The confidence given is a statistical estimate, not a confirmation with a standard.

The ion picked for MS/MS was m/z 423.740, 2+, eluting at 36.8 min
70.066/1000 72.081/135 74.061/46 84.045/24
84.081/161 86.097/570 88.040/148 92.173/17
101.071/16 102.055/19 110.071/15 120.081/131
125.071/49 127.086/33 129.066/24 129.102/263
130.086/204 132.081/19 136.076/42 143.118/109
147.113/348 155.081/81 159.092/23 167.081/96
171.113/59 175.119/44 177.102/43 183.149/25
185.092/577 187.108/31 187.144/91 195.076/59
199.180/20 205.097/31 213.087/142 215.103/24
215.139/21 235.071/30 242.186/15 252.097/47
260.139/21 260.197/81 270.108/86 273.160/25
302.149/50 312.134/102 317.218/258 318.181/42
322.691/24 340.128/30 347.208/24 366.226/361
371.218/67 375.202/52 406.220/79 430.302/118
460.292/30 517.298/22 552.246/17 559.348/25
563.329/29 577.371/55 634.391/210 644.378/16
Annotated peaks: 70.066 imm P | 84.081 imm K-NH3 | 86.097 imm L/I | 88.040 a1+ | 120.081 imm F | 127.086 int(PG-CO) | 129.102 y1-H2O+ | 130.086 y1-NH3+ | 143.118 int(LG-CO) | 147.113 y1+ | 155.081 int(PG) | 171.113 int(LG) | 177.102 int(GF-CO) | 185.092 a2+ | 195.076 b2-H2O+ | 205.097 int(GF) | 213.087 b2+ | 242.186 y2-H2O+ | 252.097 b3-H2O+ | 260.197 y2+ | 270.108 b3+ | 302.149 int(PGF) | 317.218 y3+ | 318.181 int(GFL) | 366.226 y7++ | 375.202 int(GFLG) | 430.302 y4+ | 577.371 y5+ | 634.391 y6+
Sequence: DPGFLGLK 99%
Mods: none
Explained intensity: 80%
Observed mass: 845.465 Da
Order not fixed by the main ion series: none

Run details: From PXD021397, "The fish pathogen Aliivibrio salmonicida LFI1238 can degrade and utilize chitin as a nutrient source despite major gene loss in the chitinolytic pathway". In terms of species, the sample is from Aliivibrio salmonicida LFI1238. Sample conditions: strain: LFI1238; medium: minimal medium with 1% beta-chitin as sole carbon source; time: mid-exponential phase. Peptides were generated by digestion with trypsin. Instrument: Q Exactive (fragmentation by HCD).